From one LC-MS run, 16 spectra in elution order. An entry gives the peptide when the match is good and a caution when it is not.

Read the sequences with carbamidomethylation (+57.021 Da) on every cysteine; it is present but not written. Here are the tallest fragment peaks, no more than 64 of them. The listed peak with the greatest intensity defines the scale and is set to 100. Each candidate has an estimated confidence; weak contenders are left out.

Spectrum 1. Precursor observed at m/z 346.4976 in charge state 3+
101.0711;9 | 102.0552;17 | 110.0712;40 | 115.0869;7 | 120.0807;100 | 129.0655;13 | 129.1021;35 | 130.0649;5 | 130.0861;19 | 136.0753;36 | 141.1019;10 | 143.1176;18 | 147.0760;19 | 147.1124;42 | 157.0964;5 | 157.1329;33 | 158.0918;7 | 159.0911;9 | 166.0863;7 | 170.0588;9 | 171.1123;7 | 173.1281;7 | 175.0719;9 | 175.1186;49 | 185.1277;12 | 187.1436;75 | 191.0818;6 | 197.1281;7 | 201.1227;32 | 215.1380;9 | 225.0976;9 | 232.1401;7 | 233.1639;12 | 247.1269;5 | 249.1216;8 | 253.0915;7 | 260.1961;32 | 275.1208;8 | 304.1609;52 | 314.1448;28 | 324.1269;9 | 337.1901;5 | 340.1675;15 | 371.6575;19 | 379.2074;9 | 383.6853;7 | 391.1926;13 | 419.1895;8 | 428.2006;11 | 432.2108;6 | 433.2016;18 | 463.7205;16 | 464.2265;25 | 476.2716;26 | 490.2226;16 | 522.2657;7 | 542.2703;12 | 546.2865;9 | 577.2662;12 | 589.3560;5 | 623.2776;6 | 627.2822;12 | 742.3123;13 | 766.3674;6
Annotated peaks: 175.1186 is y1 +R | 379.2074 is y3 +GF | 542.2703 is y4 +Y | 340.1675 is y5^2+ +H | 766.3674 is y6 +S | 383.6853 is y6^2+ | 432.2108 is y7^2+ +P | 175.0719 is b2 +SS | 158.0918 is y1-NH3 | 147.0760 is a2 | 110.0712 is H immonium | 120.0807 is F immonium | 136.0753 is Y immonium
Rank 1: SSPSHYGFR, 99%
Likely also present: LALDHADER, charge 3, m/z 347.18; its peaks: 185.1277 is b2 | 304.1609 is y2 | 419.1895 is y3 | 490.2226 is y4 | 627.2822 is y5 | 742.3123 is y6

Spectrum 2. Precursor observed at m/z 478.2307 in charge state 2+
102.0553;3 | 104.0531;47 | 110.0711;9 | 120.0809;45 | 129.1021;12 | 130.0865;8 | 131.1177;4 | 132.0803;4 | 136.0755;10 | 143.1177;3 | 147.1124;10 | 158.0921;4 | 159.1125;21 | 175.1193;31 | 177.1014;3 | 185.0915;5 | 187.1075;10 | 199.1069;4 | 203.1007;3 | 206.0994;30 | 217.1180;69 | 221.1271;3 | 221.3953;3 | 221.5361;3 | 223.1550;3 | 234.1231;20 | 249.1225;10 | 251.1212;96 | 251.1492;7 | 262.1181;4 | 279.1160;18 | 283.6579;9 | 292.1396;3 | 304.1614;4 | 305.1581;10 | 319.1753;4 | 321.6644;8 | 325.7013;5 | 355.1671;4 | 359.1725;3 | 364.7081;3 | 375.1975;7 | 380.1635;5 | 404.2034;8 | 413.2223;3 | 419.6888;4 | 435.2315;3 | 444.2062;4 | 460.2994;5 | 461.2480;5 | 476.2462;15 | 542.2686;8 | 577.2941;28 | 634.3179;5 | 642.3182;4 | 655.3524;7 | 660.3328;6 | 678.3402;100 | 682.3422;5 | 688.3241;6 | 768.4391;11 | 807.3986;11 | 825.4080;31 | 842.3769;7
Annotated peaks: 147.1124 is y1 +K | 682.3422 is y6 | 842.3769 is y7 +C | 129.1021 is y1-H2O | 130.0865 is y1-NH3 | 102.0553 is E immonium | 120.0809 is F immonium
Rank 1: ICEFTGTK, 90%

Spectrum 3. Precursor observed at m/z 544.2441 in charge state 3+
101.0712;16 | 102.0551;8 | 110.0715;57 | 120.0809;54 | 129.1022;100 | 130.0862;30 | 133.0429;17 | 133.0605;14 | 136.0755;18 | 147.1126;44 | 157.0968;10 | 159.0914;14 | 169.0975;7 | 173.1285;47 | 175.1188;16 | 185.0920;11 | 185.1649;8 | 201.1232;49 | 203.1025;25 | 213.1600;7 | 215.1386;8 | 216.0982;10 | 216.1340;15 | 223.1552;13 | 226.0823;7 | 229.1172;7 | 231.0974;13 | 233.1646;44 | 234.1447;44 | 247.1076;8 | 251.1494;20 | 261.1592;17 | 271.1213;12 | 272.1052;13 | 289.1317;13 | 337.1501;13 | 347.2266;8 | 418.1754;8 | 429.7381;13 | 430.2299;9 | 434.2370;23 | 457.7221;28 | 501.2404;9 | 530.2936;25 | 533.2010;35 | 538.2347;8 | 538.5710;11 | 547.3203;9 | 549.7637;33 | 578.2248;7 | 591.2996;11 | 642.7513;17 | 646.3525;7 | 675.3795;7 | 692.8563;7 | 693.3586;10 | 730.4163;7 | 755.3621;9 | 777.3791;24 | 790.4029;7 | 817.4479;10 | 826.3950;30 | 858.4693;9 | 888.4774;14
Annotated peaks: 147.1126 is y1 +K | 234.1447 is y2 +S | 347.2266 is y3 +I | 591.2996 is y5 +DE | 777.3791 is y6 +W | 457.7221 is y7^2+ +H | 501.2404 is y8^2+ +S | 549.7637 is y9^2+ +P | 289.1317 is b2 +CK | 418.1754 is b3 +E | 533.2010 is b4 +D | 578.2248 is b9^2+ | 642.7513 is b10^2+ +E | 129.1022 is y1-H2O | 130.0862 is y1-NH3 | 216.1340 is y2-H2O | 271.1213 is b2-H2O | 272.1052 is b2-NH3 | 133.0429 is a1 | 538.2347 is precursor-H2O^3+ | 538.5710 is precursor-NH3^3+ | 102.0551 is E immonium | 110.0715 is H immonium | 159.0914 is W immonium
Rank 1: CKEDPSHWDEISK, 99%

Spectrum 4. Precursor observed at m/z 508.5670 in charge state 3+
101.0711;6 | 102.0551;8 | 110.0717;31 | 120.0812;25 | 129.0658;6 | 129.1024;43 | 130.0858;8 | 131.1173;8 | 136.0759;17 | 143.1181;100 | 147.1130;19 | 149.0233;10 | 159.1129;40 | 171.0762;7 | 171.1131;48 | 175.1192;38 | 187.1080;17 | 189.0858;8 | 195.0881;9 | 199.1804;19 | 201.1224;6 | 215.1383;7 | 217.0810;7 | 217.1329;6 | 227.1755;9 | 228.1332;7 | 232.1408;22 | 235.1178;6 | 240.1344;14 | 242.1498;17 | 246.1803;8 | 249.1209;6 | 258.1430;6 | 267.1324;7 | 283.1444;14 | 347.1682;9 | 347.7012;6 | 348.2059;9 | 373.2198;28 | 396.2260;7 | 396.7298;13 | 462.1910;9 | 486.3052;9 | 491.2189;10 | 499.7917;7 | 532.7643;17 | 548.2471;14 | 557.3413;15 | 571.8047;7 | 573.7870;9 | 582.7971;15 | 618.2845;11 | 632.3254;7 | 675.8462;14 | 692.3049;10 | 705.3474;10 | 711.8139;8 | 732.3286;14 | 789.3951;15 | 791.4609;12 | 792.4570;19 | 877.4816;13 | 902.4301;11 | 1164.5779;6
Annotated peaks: 175.1192 is y1 +R | 692.3049 is y5 | 532.7643 is y8^2+ +PFK | 711.8139 is y11^2+ +DNE | 217.0810 is b2 +TD | 189.0858 is a2 | 101.0711 is Q immonium | 102.0551 is E immonium | 120.0812 is F immonium
Rank 1: TDNEPFKEEMQR, 90%
Likely also present: AVSVEENPHAIPTR, charge 3, m/z 507.27; its peaks: 171.1131 is b2 | 258.1430 is b3 | 373.2198 is y3 | 486.3052 is y4 | 557.3413 is y5

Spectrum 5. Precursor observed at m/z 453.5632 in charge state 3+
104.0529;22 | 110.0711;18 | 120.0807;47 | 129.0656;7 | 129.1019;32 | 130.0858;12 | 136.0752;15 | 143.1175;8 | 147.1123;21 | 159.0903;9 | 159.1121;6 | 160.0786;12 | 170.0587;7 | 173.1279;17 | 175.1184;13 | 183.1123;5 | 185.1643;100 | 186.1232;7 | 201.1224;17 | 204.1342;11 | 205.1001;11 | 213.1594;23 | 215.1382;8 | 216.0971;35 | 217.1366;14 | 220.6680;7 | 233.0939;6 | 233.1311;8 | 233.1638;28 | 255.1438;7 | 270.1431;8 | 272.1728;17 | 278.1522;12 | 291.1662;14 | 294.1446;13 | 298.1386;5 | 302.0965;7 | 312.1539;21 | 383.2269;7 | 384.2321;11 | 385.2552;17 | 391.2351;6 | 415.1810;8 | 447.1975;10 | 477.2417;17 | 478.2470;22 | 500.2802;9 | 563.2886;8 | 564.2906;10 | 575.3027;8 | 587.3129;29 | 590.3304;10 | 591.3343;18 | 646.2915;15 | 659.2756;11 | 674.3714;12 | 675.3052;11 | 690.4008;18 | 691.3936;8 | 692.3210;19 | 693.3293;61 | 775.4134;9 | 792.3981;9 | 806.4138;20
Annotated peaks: 175.1184 is y1 +R | 272.1728 is y2 +P | 385.2552 is y3 +L | 500.2802 is y4 +D | 587.3129 is y5 +S | 659.2756 is b6 | 255.1438 is y2-NH3
Rank 1: KPGECSLSDLPR, 90%

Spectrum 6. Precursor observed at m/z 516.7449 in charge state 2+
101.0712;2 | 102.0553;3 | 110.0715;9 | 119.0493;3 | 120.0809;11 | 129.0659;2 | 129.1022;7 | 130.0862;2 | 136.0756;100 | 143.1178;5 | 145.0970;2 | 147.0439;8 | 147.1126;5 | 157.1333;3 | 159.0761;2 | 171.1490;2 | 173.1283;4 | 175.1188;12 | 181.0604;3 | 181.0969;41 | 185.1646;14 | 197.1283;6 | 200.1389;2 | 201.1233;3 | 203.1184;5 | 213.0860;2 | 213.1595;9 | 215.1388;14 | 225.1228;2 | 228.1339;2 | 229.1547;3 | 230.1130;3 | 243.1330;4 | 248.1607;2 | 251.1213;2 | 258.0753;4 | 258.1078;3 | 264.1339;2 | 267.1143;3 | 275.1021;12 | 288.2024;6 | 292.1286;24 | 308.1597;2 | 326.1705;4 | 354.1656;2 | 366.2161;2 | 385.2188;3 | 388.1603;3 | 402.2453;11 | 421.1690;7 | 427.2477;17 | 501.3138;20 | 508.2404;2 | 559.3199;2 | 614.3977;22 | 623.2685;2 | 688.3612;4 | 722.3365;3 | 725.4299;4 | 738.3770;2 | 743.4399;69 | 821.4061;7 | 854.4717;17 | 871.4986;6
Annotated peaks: 147.1126 is y1 +K | 326.1705 is y6^2+ | 738.3770 is y7 +S | 129.1022 is y1-H2O | 130.0862 is y1-NH3 | 267.1143 is a2 | 508.2404 is precursor-NH3^2+ | 120.0809 is F immonium
Rank 1: M[Oxidation]FSSVFGNK, 90%

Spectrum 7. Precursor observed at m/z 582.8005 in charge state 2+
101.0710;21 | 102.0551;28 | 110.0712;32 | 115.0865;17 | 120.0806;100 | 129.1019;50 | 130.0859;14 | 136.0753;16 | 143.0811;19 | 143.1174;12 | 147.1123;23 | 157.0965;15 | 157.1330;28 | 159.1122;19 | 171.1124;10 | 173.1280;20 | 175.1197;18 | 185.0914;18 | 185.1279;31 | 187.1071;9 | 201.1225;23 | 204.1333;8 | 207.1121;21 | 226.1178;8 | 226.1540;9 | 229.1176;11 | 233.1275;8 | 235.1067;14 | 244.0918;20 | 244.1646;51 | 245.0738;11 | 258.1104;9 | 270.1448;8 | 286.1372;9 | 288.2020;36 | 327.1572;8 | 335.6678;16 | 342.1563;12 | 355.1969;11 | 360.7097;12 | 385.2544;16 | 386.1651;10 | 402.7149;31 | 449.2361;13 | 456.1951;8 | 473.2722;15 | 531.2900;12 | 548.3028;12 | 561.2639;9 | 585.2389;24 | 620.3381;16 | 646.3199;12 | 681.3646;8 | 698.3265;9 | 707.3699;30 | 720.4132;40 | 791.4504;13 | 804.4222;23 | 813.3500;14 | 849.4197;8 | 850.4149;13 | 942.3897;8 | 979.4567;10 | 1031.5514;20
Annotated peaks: 147.1123 is y1 +K | 235.1067 is b2 +FS | 129.1019 is y1-H2O | 130.0859 is y1-NH3 | 207.1121 is a2 | 110.0712 is H immonium | 120.0806 is F immonium
Rank 1: FSDFAVHTIK, 40%
Likely also present: AAQDIAAADMAPTHPIR, charge 3, m/z 583.63; its peaks: 143.0811 is b2 | 175.1197 is y1 | 288.2020 is y2 | 385.2544 is y3 | 386.1651 is b4 | 720.4132 is y6 | 791.4504 is y7

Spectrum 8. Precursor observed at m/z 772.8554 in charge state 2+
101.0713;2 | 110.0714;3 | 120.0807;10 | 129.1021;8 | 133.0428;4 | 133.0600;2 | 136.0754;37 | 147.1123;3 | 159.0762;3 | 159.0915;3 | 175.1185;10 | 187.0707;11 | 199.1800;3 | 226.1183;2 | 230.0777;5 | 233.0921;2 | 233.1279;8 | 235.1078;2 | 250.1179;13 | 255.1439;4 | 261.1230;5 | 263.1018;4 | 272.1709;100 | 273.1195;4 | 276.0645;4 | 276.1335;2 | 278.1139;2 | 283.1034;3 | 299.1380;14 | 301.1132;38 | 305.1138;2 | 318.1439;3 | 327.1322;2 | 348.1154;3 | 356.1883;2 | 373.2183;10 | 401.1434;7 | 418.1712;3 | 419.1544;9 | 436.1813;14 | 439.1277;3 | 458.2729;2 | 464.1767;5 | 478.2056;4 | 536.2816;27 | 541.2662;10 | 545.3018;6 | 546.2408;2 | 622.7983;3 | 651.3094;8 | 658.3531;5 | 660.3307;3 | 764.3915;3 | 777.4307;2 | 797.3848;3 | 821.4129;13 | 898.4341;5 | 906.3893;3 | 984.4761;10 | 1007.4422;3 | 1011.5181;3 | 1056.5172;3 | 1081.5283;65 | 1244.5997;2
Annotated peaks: 175.1185 is y1 +R | 373.2183 is y3 +PT | 536.2816 is y4 +Y | 651.3094 is y5 +D | 764.3915 is y6 +I | 821.4129 is y7 +G | 984.4761 is y8 +Y | 1081.5283 is y9 +P | 541.2662 is y9^2+ | 1244.5997 is y10 +Y | 622.7983 is y10^2+ | 187.0707 is b2 +AD | 301.1132 is b3 +N | 464.1767 is b4 +Y | 356.1883 is y3-NH3 | 283.1034 is b3-H2O | 159.0762 is a2 | 273.1195 is a3 | 436.1813 is a4 | 230.0777 is int(DN) | 233.1279 is int(YP-CO) | 250.1179 is int(NY-CO) | 261.1230 is int(YP) | 278.1139 is int(NY) | 318.1439 is int(PYG) | 136.0754 is Y immonium
Rank 1: ADNYPYGIDYPTR, 95%

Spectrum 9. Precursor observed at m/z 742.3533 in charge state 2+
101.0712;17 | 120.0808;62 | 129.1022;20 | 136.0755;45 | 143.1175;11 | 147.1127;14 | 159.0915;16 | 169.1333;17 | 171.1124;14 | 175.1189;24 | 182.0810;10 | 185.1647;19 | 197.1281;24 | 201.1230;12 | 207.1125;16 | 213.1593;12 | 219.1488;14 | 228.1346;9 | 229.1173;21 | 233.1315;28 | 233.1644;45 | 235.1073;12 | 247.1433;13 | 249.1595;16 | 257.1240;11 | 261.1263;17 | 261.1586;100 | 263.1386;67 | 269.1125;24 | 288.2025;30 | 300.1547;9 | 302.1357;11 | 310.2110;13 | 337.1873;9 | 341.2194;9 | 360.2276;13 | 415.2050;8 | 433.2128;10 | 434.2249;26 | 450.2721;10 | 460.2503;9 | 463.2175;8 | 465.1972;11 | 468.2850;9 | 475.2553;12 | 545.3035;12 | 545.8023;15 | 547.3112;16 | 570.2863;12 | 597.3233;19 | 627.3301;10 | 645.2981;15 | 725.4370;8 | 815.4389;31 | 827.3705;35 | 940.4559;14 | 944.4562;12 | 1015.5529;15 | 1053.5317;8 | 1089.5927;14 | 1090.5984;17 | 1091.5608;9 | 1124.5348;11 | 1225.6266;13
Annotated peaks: 175.1189 is y1 +R | 463.2175 is b4 | 120.0808 is F immonium | 136.0755 is Y immonium
Rank 1: AEYVAMAANSGFPR, 60%

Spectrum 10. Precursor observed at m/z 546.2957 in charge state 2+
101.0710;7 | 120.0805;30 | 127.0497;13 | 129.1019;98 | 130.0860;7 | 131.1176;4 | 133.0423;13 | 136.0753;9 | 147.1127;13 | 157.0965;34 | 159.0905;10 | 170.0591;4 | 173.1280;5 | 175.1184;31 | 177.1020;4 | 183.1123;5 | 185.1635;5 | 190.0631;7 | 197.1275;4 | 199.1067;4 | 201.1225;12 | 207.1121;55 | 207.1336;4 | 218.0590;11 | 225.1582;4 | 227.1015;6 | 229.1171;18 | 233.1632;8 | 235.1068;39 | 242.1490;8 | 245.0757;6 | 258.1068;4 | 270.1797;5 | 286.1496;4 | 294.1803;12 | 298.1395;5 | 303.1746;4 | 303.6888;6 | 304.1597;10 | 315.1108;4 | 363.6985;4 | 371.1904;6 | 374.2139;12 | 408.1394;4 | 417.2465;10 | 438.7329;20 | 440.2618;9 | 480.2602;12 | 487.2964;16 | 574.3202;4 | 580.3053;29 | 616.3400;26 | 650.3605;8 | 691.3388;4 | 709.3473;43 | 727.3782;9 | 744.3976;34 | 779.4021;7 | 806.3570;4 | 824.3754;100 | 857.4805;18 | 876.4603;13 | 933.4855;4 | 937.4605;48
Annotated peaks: 175.1184 is y1 +R | 303.1746 is y2 +Q | 374.2139 is y3 +A | 487.2964 is y4 +I | 616.3400 is y5 +E | 744.3976 is y6 +Q | 857.4805 is y7 +I | 235.1068 is b2 +SF | 286.1496 is y2-NH3 | 363.6985 is y6-H2O^2+ | 207.1121 is a2 | 371.1904 is int(IQE) | 101.0710 is Q immonium | 120.0805 is F immonium
Rank 1: SFIQEIAQR, 99%

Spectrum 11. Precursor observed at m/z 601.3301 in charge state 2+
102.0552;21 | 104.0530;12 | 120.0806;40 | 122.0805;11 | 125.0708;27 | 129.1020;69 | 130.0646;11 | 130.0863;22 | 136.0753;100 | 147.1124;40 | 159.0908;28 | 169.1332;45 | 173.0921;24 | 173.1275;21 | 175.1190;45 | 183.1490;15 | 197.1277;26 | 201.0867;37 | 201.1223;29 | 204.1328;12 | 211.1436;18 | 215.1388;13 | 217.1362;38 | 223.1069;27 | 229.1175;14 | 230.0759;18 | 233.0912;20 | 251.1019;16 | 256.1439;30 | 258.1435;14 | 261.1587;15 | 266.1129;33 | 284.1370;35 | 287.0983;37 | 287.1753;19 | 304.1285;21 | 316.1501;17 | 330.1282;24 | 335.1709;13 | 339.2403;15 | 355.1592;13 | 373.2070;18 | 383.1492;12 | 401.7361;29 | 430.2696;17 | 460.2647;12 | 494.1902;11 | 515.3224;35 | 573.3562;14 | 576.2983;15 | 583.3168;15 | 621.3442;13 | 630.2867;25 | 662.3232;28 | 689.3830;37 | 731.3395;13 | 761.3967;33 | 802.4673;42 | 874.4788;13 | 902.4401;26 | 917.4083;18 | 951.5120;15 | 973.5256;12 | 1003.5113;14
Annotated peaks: 147.1124 is y1 +K | 204.1328 is y2 +G | 973.5256 is y9 | 229.1175 is b2 +ID | 316.1501 is b3 +S | 129.1020 is y1-H2O | 130.0863 is y1-NH3 | 201.1223 is a2
Rank 1: IDSIQNVLDGK, 90%

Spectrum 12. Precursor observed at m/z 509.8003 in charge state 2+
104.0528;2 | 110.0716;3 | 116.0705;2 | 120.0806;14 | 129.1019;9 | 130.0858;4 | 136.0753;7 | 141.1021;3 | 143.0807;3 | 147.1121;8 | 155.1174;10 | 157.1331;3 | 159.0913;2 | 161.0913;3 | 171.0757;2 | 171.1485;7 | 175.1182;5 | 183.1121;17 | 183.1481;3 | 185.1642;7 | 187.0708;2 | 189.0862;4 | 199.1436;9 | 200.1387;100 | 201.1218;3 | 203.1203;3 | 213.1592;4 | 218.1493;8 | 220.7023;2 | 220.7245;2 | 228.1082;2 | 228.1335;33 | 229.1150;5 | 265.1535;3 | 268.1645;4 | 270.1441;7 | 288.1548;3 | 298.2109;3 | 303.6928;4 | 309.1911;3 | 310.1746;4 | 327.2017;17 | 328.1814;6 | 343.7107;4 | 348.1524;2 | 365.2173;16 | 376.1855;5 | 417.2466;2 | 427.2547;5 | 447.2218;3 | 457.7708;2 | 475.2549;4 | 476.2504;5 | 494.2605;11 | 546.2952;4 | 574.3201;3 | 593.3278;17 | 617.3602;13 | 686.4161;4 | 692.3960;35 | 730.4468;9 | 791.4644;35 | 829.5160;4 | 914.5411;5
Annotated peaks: 147.1121 is y1 +K | 218.1493 is y2 +A | 365.2173 is y3 +F | 494.2605 is y4 +E | 593.3278 is y5 +V | 692.3960 is y6 +V | 791.4644 is y7 +V | 228.1335 is b2 +NL | 327.2017 is b3 +V | 129.1019 is y1-H2O | 130.0858 is y1-NH3 | 201.1218 is y2-NH3 | 476.2504 is y4-H2O | 309.1911 is b3-H2O | 310.1746 is b3-NH3 | 200.1387 is a2 | 171.1485 is int(VV-CO) | 185.1642 is int(LV-CO) | 199.1436 is int(VV) | 213.1592 is int(LV) | 298.2109 is int(VVV) | 348.1524 is int(EFA) | 376.1855 is int(VEF) | 427.2547 is int(VVVE) | 447.2218 is int(VEFA) | 475.2549 is int(VVEF) | 120.0806 is F immonium
Rank 1: NLVVVEFAK, 99%

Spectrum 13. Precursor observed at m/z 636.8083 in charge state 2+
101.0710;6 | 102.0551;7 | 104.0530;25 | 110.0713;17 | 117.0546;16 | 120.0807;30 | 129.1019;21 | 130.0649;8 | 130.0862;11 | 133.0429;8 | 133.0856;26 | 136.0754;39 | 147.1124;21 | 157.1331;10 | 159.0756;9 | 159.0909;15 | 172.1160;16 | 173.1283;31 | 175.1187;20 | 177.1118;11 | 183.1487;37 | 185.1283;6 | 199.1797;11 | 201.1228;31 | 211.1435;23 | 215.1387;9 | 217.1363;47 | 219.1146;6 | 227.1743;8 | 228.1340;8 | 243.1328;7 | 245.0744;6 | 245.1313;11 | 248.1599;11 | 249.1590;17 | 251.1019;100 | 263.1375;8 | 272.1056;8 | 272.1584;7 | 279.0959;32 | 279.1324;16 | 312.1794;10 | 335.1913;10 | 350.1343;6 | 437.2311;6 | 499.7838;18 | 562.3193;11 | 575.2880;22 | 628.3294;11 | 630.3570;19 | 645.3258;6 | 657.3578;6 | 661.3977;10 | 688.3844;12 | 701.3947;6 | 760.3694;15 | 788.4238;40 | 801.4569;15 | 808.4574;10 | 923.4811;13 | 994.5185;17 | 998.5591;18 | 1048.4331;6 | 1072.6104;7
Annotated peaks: 147.1124 is y1 +K | 248.1599 is y2 +T | 335.1913 is y3 +S | 562.3193 is y5 +NL | 808.4574 is y7 +FV | 923.4811 is y8 +D | 994.5185 is y9 +A | 279.0959 is b2 +DY | 350.1343 is b3 +A | 129.1019 is y1-H2O | 130.0862 is y1-NH3 | 251.1019 is a2 | 120.0807 is F immonium | 136.0754 is Y immonium
Rank 1: DYADFVNLSTK, 99%

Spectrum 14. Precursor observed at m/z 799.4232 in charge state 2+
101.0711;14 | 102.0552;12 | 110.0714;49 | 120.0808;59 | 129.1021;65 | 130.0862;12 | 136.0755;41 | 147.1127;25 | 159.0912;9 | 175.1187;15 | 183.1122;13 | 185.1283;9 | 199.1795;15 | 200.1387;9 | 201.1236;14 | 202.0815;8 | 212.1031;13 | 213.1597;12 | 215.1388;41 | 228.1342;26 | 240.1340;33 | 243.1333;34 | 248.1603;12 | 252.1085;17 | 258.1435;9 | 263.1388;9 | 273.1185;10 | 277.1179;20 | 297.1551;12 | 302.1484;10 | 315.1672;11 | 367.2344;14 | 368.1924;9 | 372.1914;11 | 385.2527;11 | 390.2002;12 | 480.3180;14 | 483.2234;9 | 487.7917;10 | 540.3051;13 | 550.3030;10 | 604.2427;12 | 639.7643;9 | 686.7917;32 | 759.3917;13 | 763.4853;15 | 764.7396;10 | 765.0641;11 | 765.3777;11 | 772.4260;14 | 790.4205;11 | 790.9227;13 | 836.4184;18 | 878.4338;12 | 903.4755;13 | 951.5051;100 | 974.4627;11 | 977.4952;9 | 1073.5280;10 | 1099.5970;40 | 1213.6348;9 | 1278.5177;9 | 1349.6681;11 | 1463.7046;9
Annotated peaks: 175.1187 is y1 +R | 951.5051 is y8 | 540.3051 is y9^2+ +K | 243.1333 is b2 +EL | 390.2002 is b3 +F | 372.1914 is b3-H2O | 102.0552 is a1 | 215.1388 is a2 | 790.4205 is precursor-H2O^2+ | 240.1340 is int(SVA-H2O) | 258.1435 is int(SVA) | 101.0711 is Q immonium | 120.0808 is F immonium | 790.9227 is precursor-H2O^2+ M+1
Rank 1: ELFEKPFFQSVAR, 90%
Likely also present: LNSANPVADAESIVAK, charge 2, m/z 799.93; its peaks: 147.1127 is y1 | 228.1342 is b2 | 315.1672 is b3 | 903.4755 is y9 | 1099.5970 is y11 | 1213.6348 is y12

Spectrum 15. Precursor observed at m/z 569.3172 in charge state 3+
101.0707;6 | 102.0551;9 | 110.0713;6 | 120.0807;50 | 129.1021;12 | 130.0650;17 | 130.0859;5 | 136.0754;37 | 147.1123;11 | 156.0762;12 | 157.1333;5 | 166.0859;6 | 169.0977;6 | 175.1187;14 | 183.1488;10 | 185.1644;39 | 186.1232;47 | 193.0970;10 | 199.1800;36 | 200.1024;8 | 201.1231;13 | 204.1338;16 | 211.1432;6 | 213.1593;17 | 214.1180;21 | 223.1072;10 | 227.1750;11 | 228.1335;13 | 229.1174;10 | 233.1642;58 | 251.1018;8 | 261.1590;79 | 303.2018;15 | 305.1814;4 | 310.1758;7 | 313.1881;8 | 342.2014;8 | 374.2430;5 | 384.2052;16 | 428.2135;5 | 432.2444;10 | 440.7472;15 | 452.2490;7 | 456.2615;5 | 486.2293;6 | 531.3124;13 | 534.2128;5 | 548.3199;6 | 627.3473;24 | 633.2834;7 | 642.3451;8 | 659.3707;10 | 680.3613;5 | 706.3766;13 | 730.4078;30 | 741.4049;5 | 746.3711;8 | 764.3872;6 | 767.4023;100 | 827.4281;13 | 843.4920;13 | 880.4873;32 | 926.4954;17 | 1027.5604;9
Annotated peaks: 147.1123 is y1 +K | 204.1338 is y2 +G | 303.2018 is y3 +V | 432.2444 is y4 +E | 531.3124 is y5 +V | 659.3707 is y6 +Q | 730.4078 is y7 +A | 843.4920 is y8 +I | 213.1593 is b2 +LV | 764.3872 is b7 | 129.1021 is y1-H2O | 130.0859 is y1-NH3 | 186.1232 is y2-H2O | 642.3451 is y6-NH3 | 746.3711 is b7-H2O | 185.1644 is a2 | 313.1881 is int(IAQ) | 342.2014 is int(EVI) | 428.2135 is int(AQVE) | 101.0707 is Q immonium | 102.0551 is E immonium | 136.0754 is Y immonium
Rank 1: LVSYATEVIAQVEVGK, 99%

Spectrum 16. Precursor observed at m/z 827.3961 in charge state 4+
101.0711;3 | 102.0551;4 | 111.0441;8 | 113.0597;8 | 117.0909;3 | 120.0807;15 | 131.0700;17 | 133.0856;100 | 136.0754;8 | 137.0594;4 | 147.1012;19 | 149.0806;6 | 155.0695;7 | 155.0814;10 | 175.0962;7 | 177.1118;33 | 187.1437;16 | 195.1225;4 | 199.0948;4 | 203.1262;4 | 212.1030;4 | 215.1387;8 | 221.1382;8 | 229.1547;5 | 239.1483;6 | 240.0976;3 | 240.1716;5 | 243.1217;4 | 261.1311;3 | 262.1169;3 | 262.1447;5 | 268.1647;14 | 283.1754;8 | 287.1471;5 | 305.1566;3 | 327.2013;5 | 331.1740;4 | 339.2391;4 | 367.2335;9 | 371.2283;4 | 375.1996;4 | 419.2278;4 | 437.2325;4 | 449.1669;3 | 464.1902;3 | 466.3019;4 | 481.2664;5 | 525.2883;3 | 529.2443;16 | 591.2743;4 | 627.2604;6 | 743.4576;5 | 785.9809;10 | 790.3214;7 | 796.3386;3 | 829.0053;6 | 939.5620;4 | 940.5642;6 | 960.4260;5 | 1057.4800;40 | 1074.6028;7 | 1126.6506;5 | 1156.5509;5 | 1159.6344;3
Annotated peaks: 627.2604 is y5 | 790.3214 is y6 +Y | 960.4260 is y8 +GI | 1057.4800 is y9 +P | 529.2443 is y9^2+ | 1156.5509 is y10 +V | 215.1387 is b2 +TI | 591.2743 is b5 +DNF | 187.1437 is a2 | 268.1647 is int(PGL) | 367.2335 is int(PGLV) | 466.3019 is int(PGLVV) | 101.0711 is Q immonium | 102.0551 is E immonium | 120.0807 is F immonium | 136.0754 is Y immonium
Rank 1: TIDNFFNETEQLAFNPGLVVPGIYYSDDK, 90%

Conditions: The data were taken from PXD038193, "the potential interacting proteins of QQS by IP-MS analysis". Sample species: Arabidopsis thaliana. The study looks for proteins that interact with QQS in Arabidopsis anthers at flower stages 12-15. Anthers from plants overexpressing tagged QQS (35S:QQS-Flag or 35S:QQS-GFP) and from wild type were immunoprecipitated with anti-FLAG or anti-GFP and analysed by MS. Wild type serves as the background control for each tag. Sample details: material: anthers; time: flower stage 12-15; genotype: QQS overexpression (35S:QQS-Flag); extract: anti-FLAG immunoprecipitation. Digestion enzyme: trypsin. The mass spectrometer used was LTQ, with HCD as the fragmentation method.